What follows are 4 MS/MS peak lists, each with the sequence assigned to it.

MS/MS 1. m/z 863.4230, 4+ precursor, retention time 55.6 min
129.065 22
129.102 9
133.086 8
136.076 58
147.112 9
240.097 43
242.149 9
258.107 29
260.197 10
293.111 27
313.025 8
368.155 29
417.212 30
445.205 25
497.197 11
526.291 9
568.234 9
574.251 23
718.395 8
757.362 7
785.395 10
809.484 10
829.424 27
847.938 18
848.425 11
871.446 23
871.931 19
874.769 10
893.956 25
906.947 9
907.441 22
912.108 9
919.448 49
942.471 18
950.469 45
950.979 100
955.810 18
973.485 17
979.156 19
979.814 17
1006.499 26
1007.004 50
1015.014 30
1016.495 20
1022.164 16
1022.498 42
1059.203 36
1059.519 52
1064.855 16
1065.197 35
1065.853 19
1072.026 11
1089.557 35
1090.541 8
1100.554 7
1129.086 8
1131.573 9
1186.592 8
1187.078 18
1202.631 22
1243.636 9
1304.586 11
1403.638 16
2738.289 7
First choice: EQQEAIEHIDEVQNEIDRLNEQASEEILK at M+1 [90%]
Chemical formula: C144H233N41O57; Monoisotopic mass: 3448.6594 Da
Matched peaks:
* 950.979 = y(16)++
* 1007.004 = y(17)-NH3++ isotope
* 240.097 = b(2)-H2O+
* 1022.498 = y(26)+++ isotope
* 1065.197 = y(27)+++ isotope
* 1015.014 = y(17)++
* 368.155 = b(3)-H2O+
* 258.107 = b(2)+
* 1006.499 = y(17)-NH3++
* 893.956 = y(15)++
* 979.156 = y(25)+++
* 942.471 = y(16)-NH3++
* 1022.164 = y(26)+++
* 1064.855 = y(27)+++
* 1403.638 = b(12)-H2O+
* 497.197 = b(4)-H2O+
* 874.769 = y(22)+++
* 260.197 = y(2)+
* 568.234 = b(5)-H2O+
* 147.112 = y(1)+
* 129.102 = y(1)-H2O+
* 718.395 = y(6)+

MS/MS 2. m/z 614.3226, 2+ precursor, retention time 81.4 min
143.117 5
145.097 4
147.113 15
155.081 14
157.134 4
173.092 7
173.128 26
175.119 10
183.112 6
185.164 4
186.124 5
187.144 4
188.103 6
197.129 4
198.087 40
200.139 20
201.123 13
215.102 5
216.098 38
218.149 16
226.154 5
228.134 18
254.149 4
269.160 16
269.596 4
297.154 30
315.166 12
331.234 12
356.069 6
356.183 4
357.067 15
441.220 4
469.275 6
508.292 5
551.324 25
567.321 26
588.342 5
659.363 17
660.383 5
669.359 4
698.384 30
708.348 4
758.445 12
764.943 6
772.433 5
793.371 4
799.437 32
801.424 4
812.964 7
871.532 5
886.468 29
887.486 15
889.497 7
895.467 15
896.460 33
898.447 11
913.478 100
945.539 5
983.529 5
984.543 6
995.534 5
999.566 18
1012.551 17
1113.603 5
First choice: (carb)-ATVNTFGYIAK [99%]
Chemical formula: C56H86N14O17; Monoisotopic mass: 1226.6295 Da
Matched peaks:
* 913.478 = y(8)+
* 198.087 = b(2)-H2O+
* 216.098 = b(2)+
* 896.460 = y(8)-NH3+
* 799.437 = y(7)+
* 297.154 = b(3)-H2O+
* 698.384 = y(6)+
* 551.324 = y(5)+
* 200.139 = y(2)-H2O+
* 1012.551 = y(9)+
* 218.149 = y(2)+
* 147.113 = y(1)+
* 895.467 = y(8)-H2O+
* 201.123 = y(2)-NH3+
* 315.166 = b(3)+
* 331.234 = y(3)+
* 188.103 = a(2)+
* 1113.603 = y(10)+
* 995.534 = y(9)-NH3+

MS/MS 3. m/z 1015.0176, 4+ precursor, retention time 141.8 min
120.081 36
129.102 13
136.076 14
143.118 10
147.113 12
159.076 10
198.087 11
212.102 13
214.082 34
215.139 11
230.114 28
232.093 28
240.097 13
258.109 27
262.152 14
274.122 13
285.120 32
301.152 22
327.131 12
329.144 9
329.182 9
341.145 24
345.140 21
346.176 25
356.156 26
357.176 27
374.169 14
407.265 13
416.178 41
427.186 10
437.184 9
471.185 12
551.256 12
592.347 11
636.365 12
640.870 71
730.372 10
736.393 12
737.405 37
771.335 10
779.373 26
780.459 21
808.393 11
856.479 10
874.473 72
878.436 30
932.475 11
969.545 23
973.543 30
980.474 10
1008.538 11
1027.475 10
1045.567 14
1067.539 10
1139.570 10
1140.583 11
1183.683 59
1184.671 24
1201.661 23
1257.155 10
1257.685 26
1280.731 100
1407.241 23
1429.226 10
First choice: SGSAADTQAVADAVTYQLGFHSIELNEPPLVHTAASLFK at M+1 [90%]
Chemical formula: C181H279N47O59; Monoisotopic mass: 4055.0276 Da
Matched peaks:
* 1280.731 = y(12)+
* 874.473 = y(8)+
* 640.870 = y(12)++
* 1183.683 = y(11)+
* 416.178 = internal-ADTQ
* 120.081 = imm(F)
* 214.082 = b(3)-H2O+
* 285.120 = b(4)-H2O+
* 973.543 = y(9)+
* 230.114 = internal-TQ
* 232.093 = b(3)+
* 258.109 = internal-AAD
* 357.176 = internal-ELN
* 356.156 = b(5)-H2O+
* 341.145 = internal-NEP
* 1201.661 = y(22)-H2O++
* 301.152 = internal-TQA
* 345.140 = internal-DTQ
* 136.076 = imm(Y)
* 374.169 = b(5)+
* 407.265 = y(3)+
* 129.102 = y(1)-H2O+
* 212.102 = internal-TQ-H2O
* 636.365 = y(6)+
* 327.131 = internal-DTQ-H2O
* 471.185 = b(6)-H2O+
* 147.113 = y(1)+
* 592.347 = y(11)++
* 856.479 = y(8)-H2O+
* 771.335 = b(9)-H2O+
* 159.076 = internal-SA

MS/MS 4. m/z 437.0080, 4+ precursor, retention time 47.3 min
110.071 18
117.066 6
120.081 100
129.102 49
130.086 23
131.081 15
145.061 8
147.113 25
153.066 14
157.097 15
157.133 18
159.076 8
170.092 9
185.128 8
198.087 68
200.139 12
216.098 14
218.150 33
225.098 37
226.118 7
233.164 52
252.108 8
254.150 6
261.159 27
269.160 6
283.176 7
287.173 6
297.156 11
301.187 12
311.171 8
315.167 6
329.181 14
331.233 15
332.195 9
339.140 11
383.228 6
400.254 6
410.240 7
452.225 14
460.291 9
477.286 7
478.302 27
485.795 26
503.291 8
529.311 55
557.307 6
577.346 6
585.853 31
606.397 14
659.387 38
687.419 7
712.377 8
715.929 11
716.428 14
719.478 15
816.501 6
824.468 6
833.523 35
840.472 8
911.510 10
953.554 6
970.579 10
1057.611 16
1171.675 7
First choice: VGSALFLSHNLKFLAK [99%]
Chemical formula: C83H133N21O20; Monoisotopic mass: 1744.0036 Da
Matched peaks:
* 120.081 = imm(F)
* 198.087 = internal-GSA-H2O
* 529.311 = y(9)++
* 233.164 = internal-LF-CO
* 129.102 = a(2)+
* 659.387 = y(11)++
* 225.098 = internal-SH
* 833.523 = y(7)+
* 218.150 = y(2)+
* 585.853 = y(10)++
* 261.159 = internal-LF
* 478.302 = y(4)+
* 485.795 = y(8)++
* 147.113 = y(1)+
* 130.086 = y(1)-NH3+
* 157.133 = internal-AL-CO
* 110.071 = imm(H)
* 1057.611 = y(9)+
* 331.233 = y(3)+
* 131.081 = internal-SA-CO
* 719.478 = y(6)+
* 157.097 = b(2)+
* 452.225 = internal-LSHN
* 606.397 = y(5)+
* 329.181 = internal-GSAL
* 216.098 = internal-GSA
* 716.428 = y(12)++ isotope
* 200.139 = y(2)-H2O+
* 715.929 = y(12)++
* 297.156 = b(4)-H2O+
* 339.140 = internal-SHN
* 970.579 = y(8)+
* 460.291 = y(4)-H2O+
* 332.195 = internal-ALF
* 159.076 = internal-SA
* 252.108 = internal-HN
* 185.128 = internal-AL
* 145.061 = internal-GS
* 477.286 = y(8)-NH3++
* 226.118 = b(3)-H2O+
* 410.240 = b(5)-H2O+
* 315.167 = b(4)+
* 287.173 = a(4)+
* 557.307 = b(6)-H2O+
* 117.066 = internal-GS-CO
* 953.554 = y(8)-NH3+
* 816.501 = y(7)-NH3+

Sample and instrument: Taxonomy: Homo sapiens. Proteins were digested with trypsin. Which fragmentation method? HCD.